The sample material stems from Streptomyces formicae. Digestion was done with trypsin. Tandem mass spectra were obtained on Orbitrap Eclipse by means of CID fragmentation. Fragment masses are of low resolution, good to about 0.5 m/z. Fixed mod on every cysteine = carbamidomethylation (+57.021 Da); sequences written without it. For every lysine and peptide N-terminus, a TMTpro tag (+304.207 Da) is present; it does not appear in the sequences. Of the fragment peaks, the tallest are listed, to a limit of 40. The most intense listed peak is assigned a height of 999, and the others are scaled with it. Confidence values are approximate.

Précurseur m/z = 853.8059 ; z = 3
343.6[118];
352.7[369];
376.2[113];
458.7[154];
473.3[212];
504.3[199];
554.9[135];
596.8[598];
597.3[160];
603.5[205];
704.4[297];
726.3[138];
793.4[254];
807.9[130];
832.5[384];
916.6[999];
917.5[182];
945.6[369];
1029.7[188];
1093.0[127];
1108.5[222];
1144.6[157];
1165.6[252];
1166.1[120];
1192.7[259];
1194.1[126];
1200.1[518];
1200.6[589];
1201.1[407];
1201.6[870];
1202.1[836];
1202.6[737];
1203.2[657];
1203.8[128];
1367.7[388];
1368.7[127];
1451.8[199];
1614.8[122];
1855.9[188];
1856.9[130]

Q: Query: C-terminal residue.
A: That is arginine (R).

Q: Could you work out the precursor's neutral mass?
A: The expression (m/z − 1.00728) × 3 evaluates to 2558.396 Da.

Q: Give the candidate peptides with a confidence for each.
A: AQVTQLYGSDYLPDKPR
Certainty: very strong
Other possibilities: none found

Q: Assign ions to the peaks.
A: 916.6 [y5] | 458.7 [y5^2] | 1029.7 [y6] | 1192.7 [y7] | 596.8 [y7^2] | 1451.8 [y10] | 726.3 [y10^2] | 1614.8 [y11] | 807.9 [y11^2] | 1093.0 [y16^2] | 376.2 [b1] | 504.3 [b2] | 603.5 [b3] | 832.5 [b5] | 945.6 [b6] | 473.3 [b6^2] | 1108.5 [b7] | 554.9 [b7^2] | 1165.6 [b8] | 1367.7 [b10] | 1144.6 [b15^2] | 352.7 [y3^2 or b4^2] | 704.4 [y3 or b4] | 1855.9 [b14 or y13] | 917.5 [y5 M+1] | 1368.7 [b10 M+1]

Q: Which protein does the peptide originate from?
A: DNA topoisomerase 1 (topA, A0A291QD26), residues 351 to 367.

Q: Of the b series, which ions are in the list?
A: b1, b2, b3, b5, b6, b7, b8, b10 and b15.

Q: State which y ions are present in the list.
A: y5, y6, y7, y10, y11 and y16.